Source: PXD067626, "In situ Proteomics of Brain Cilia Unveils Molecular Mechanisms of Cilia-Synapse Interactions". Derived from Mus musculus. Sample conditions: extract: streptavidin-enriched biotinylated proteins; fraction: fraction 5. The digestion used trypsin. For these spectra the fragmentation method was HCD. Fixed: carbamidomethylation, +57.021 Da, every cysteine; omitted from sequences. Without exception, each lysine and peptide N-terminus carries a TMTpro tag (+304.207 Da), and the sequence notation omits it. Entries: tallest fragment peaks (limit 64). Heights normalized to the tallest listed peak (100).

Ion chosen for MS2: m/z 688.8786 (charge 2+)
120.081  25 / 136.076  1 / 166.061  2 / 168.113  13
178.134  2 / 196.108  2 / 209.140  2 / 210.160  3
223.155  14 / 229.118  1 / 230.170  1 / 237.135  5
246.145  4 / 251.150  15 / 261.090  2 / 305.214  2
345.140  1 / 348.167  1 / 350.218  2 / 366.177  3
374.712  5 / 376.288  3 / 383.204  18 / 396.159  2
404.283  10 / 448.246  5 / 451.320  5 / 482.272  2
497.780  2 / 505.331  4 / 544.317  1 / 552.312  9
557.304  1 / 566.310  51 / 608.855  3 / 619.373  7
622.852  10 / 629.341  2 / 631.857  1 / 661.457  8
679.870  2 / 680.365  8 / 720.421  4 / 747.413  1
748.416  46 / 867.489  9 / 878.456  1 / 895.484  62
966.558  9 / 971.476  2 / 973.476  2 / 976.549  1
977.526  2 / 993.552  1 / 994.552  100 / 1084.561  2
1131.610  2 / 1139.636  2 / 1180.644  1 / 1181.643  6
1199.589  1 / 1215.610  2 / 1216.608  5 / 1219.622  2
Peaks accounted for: 120.081 immonium F | 209.140 int(VH-CO) | 223.155 int(HI-CO) | 229.118 y2-NH3 | 237.135 int(VH) | 246.145 y2 | 251.150 int(HI) | 305.214 whole tag | 345.140 int(TNE) | 350.218 int(VHI) | 366.177 y3-NH3 | 376.288 a1 | 383.204 y3 | 404.283 b1 | 482.272 y4 | 505.331 b2 | 557.304 b7-H2O²⁺ | 566.310 b7²⁺ | 619.373 b3 | 622.852 b8²⁺ | 629.341 y5 | 679.870 parent-H2O²⁺ | 680.365 parent-NH3²⁺ | 720.421 a4 | 748.416 b4 | 867.489 a5 | 878.456 b5-NH3 | 895.484 b5 | 966.558 a6 | 973.476 y8 | 976.549 b6-H2O | 977.526 b6-NH3 | 994.552 b6 | 1131.610 b7
Likeliest peptide: VTNEFVHIN 0.99
Modifications: only the fixed ones
Molecular formula: C56[13C]7H98N14[15N]2O18
Calculated monoisotopic mass: 1375.7421 Da
Precursor error: +0.4 ppm
Intensity explained: 82%
Backbone bonds with an ion: 8 of 8
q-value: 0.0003
Neutral mass: 1375.743 Da
Peptide ends: one end was not made by the enzyme
Stretches of unproven order: none